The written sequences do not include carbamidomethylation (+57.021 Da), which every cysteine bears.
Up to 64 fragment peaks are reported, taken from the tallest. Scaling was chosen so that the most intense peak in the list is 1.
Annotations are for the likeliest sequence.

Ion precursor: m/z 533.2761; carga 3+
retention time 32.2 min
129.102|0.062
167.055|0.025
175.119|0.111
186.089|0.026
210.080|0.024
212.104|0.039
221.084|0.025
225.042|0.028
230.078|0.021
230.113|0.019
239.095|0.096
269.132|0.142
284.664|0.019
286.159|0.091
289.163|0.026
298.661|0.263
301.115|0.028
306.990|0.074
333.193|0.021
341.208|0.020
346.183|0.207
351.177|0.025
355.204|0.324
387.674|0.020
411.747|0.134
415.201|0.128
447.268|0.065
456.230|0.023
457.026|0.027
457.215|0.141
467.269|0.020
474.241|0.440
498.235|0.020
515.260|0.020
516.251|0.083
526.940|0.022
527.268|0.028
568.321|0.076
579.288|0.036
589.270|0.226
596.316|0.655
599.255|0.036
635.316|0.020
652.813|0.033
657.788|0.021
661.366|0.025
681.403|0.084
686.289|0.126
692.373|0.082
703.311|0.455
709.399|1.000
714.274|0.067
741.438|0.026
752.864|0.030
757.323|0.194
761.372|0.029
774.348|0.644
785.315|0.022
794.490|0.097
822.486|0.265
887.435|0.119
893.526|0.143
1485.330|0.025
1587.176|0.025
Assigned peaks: {"y1": 175.119, "y2": 289.163, "y3": 346.183, "y4": 474.241, "y5": 589.270, "y6": 703.311, "y7": 774.348, "y7++": 387.674, "y8": 887.435, "y4-H2O": 456.230, "y4-NH3": 457.215, "y6-NH3": 686.289, "y7-NH3": 757.323, "a2": 186.089, "precursor-H2O+++": 527.268, "int. AND": 301.115}
Sequence: [+42.0106]-NGRVEIIANDQGNR - very high
Formula: C64H108N24O24
Monoisotopic mass: 1596.7968 Da
Precursor mass error: +6.0 ppm
Matched intensity: 38%
From protein: Endoplasmic reticulum chaperone BiP (HSPA5, P11021)
Protein positions: 47-60
Species: Homo sapiens
Residues whose order the peaks leave open: N1-I6

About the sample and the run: The sample comes from Homo sapiens. Digest: trypsin. The method of fragmentation was HCD.